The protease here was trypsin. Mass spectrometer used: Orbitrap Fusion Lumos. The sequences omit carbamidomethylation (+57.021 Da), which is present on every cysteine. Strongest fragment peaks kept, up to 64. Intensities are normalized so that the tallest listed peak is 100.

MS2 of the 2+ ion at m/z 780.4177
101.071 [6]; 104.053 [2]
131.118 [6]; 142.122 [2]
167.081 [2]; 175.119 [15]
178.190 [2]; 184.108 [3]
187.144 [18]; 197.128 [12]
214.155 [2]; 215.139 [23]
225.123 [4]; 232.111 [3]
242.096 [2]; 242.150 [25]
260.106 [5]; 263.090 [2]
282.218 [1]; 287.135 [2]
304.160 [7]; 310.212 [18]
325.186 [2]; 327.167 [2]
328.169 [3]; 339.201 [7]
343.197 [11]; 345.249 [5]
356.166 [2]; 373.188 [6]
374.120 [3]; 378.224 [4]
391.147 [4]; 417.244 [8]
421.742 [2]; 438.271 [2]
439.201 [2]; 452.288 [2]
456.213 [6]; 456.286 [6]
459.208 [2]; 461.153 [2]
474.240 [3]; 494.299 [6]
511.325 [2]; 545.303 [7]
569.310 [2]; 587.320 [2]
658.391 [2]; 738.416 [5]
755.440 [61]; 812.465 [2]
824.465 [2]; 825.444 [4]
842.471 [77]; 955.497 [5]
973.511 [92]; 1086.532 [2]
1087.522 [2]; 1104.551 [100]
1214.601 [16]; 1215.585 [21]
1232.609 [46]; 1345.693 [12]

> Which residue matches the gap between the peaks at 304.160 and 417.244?
The gap equals 113.084 and corresponds to leucine or isoleucine (L/I), which has a residue mass of 113.084.

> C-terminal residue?
R (arginine).

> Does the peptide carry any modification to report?
No, there is none to report.

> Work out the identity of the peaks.
y1 +R at 175.119; y2 +E at 304.160; y3 +I at 417.244; y4 +Q at 545.303; y5 +L at 658.391; y6 +P at 755.440; y6^2+ at 378.224; y7 +S at 842.471; y7^2+ at 421.742; y8 +M at 973.511; y9 +M at 1104.551; y10 +Q at 1232.609; y11 +I at 1345.693; b2 +LT at 215.139; b5 +IQM at 587.320; y2-17 at 287.135; y6-17 at 738.416; y7-18 at 824.465; y7-17 at 825.444; y8-18 at 955.497; y9-18 at 1086.532; y9-17 at 1087.522; y10-18 at 1214.601; y10-17 at 1215.585; b2-18 at 197.128; b3-18 at 310.212; b4-18 at 438.271; b5-18 at 569.310; a2 at 187.144; int. IQ-28 at 214.155; int. QM-28 at 232.111; int. IQ at 242.150; int. QM at 260.106; int. MM at 263.090; int. TIQ-18 at 325.186; int. PLQ at 339.201; int. TIQ at 343.197; int. IQM at 373.188; int. QMM at 391.147; int. PLQI at 452.288; int. TIQM at 474.240; imm Q at 101.071; imm M at 104.053

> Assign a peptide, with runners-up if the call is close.
LTIQMMSPLQIER
Certainty: 99%
Also possible: none close

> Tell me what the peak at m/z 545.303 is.
m/z 545.303 is assigned as y4, that is, the last 4 residues (QIER), charge 1+.

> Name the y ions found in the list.
y1, y2, y3, y4, y5, y6, y7, y8, y9, y10 and y11.